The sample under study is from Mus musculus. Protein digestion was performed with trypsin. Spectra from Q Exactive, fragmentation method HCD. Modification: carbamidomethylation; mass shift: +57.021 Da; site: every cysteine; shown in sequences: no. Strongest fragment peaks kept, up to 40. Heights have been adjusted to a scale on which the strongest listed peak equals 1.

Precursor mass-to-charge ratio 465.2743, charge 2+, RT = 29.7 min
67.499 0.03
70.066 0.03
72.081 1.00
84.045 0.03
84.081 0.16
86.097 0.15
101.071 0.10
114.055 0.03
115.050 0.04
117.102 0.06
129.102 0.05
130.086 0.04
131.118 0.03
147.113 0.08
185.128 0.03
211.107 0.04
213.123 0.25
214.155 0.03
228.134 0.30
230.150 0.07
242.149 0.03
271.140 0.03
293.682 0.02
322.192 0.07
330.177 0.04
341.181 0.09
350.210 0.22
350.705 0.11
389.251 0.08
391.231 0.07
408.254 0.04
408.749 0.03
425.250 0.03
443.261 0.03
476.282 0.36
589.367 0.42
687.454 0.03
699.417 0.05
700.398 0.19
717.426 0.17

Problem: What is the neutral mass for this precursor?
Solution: Computed: 928.534 Da. Method: (m/z − 1.00728) × 2.

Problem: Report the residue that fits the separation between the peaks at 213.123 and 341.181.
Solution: Delta = 128.058; match: glutamine (Q) (residue mass 128.059).

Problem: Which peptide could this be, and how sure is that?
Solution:
1. [Acetyl]-AVQISK[GG]K - almost certain, 99%

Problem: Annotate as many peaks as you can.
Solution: 72.081 is Imm-V, 84.045 is Imm-Q-NH3, 84.081 is Imm-K-NH3, 86.097 is Imm-L/I, 101.071 is Imm-Q, 114.055 is b1, 129.102 is y1-H2O, 130.086 is y1-NH3, 147.113 is y1, 185.128 is a2, 213.123 is b2, 214.155 is int. QI-CO, 228.134 is int. VQ, 242.149 is int. QI, 330.177 is int. SK[GG], 341.181 is b3, 350.210 is y5-H2O^2+, 350.705 is y5-NH3^2+, 389.251 is y2, 408.749 is y6^2+, 425.250 is int. ISK[GG]-H2O, 443.261 is int. ISK[GG], 476.282 is y3, 589.367 is y4, 699.417 is y5-H2O, 700.398 is y5-NH3, 717.426 is y5